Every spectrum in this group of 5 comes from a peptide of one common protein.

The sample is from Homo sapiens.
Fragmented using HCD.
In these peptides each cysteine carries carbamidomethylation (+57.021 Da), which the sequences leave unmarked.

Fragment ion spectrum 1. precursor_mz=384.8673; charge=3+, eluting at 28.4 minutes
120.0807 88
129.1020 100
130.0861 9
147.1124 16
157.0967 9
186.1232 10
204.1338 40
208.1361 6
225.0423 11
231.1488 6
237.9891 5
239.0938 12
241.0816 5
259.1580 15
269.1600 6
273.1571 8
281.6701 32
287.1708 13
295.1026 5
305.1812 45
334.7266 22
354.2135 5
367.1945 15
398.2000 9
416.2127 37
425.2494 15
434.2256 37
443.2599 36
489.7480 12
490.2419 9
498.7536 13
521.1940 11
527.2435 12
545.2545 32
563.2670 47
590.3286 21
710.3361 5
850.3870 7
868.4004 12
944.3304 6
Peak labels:
147.1124,y1 +K
204.1338,y2 +G
305.1812,y3 +T
434.2256,y4 +E
563.2670,y5 +E
710.3361,y6 +F
868.4004,y8 +SA
498.7536,y9^2 +K
157.0967,b1 +[Carbamyl]-L
443.2599,b4 +KSA
590.3286,b5 +F
130.0861,y1-NH3
186.1232,y2-H2O
287.1708,y3-H2O
416.2127,y4-H2O
545.2545,y5-H2O
850.3870,y8-H2O
489.7480,y9-H2O^2
490.2419,y9-NH3^2
354.2135,b3-H2O
425.2494,b4-H2O
129.1020,a1
120.0807,Imm-F
Shortlist:
- [Carbamyl]-LKSAFEETGK [99%]

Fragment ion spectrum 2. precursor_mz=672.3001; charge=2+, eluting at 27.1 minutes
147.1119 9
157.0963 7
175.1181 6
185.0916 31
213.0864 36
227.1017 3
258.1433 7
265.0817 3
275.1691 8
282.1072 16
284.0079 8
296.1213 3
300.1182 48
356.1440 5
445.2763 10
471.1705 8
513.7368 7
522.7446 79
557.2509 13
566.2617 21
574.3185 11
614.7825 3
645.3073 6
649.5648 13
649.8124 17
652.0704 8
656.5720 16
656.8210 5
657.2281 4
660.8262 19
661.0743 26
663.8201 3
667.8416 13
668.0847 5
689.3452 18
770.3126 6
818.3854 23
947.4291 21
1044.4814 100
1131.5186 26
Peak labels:
147.1119,y1 +K
275.1691,y2 +Q
445.2763,y4 +GI
574.3185,y5 +E
689.3452,y6 +D
818.3854,y7 +E
947.4291,y8 +E
1044.4814,y9 +P
522.7446,y9^2
1131.5186,y10 +S
566.2617,y10^2
614.7825,y11^2 +P
213.0864,b2 +DP
300.1182,b3 +S
258.1433,y2-NH3
513.7368,y9-H2O^2
557.2509,y10-H2O^2
282.1072,b3-H2O
185.0916,a2
227.1017,int PE
356.1440,int PEE
471.1705,int PEED
Shortlist:
- DPSPEEDEGIQK [99%]

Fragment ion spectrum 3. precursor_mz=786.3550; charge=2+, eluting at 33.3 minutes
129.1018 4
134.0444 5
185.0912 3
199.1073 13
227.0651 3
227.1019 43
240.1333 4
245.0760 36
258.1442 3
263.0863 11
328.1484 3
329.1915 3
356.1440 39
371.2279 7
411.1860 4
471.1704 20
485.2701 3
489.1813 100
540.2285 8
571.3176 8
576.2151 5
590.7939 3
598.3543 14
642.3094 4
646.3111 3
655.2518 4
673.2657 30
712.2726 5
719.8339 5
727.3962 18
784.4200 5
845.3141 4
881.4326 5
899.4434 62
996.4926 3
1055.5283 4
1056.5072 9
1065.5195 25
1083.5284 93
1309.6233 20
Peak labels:
134.0444,y1 +D
263.0863,y2 +E
489.1813,y4 +PE
576.2151,y5 +S
673.2657,y6 +P
845.3141,y8 +GD
258.1442,b2 +KE
371.2279,b3 +L
485.2701,b5 +GG
598.3543,b6 +L
727.3962,b7 +E
784.4200,b8 +G
899.4434,b9 +D
996.4926,b10 +P
1083.5284,b11 +S
590.7939,b12^2 +P
1309.6233,b13 +E
719.8339,b14^2 +E
245.0760,y2-H2O
471.1704,y4-H2O
655.2518,y6-H2O
240.1333,b2-H2O
881.4326,b9-H2O
1065.5195,b11-H2O
646.3111,b13-H2O^2
1055.5283,a11
185.0912,int PS
199.1073,int PE-CO
227.1019,int PE
356.1440,int PEE
411.1860,int PSPE
540.2285,int PSPEE
Shortlist:
- KELGGLEGDPSPEED [99%]

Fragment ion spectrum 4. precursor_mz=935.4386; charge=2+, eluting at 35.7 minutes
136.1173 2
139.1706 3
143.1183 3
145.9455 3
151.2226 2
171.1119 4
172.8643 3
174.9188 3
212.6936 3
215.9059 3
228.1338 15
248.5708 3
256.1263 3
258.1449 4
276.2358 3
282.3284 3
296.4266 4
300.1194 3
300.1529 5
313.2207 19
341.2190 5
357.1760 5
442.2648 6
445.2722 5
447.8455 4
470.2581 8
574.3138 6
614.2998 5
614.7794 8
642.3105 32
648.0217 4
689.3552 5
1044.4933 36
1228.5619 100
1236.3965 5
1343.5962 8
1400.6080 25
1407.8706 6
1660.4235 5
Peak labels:
445.2722,y4
574.3138,y5 +E
689.3552,y6 +D
1044.4933,y9 +PEE
1228.5619,y11 +PS
614.7794,y11^2
1343.5962,y12 +D
1400.6080,y13 +G
171.1119,b2 +LG
228.1338,b3 +G
341.2190,b4 +L
470.2581,b5 +E
642.3105,b7 +GD
258.1449,y2-NH3
143.1183,a2
313.2207,a4
442.2648,a5
300.1194,int DPS
300.1529,int GLE
357.1760,int GGLE
Shortlist:
- LGGLEGDPSPEEDEGIQK [99%]

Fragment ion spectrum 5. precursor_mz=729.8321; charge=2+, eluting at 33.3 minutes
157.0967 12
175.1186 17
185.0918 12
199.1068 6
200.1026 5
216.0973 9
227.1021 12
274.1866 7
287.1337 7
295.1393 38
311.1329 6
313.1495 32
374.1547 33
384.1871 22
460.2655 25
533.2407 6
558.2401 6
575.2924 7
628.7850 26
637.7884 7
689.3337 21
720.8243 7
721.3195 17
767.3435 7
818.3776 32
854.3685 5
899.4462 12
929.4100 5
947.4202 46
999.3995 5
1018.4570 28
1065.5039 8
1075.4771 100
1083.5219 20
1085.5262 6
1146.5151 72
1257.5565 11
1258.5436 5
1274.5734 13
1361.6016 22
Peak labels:
175.1186,y1 +R
274.1866,y2 +V
460.2655,y3 +W
575.2924,y4 +D
689.3337,y5 +N
818.3776,y6 +E
947.4202,y7 +E
1018.4570,y8 +A
1075.4771,y9 +G
1146.5151,y10 +A
1274.5734,y11 +Q
637.7884,y11^2
1361.6016,y12 +S
185.0918,b2 +PS
313.1495,b3 +Q
384.1871,b4 +A
999.3995,b10
929.4100,y7-H2O
1257.5565,y11-NH3
628.7850,y11-H2O^2
295.1393,b3-H2O
157.0967,a2
720.8243,precursor-H2O^2
721.3195,precursor-NH3^2
200.1026,int QA
216.0973,int SQ
287.1337,int SQA
Shortlist:
- PSQAGAEENDWVR [99%]

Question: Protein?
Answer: Protein canopy homolog 3 (CNPY3, Q9BT09).

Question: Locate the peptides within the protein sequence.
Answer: PSQAGAEENDWVR (32-44), LKSAFEETGK (59-68), KELGGLEGDPSPEED (247-261), LGGLEGDPSPEEDEGIQK (249-266), DPSPEEDEGIQK (255-266).

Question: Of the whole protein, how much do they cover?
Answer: Coverage: 43 of 278 residues, 15%.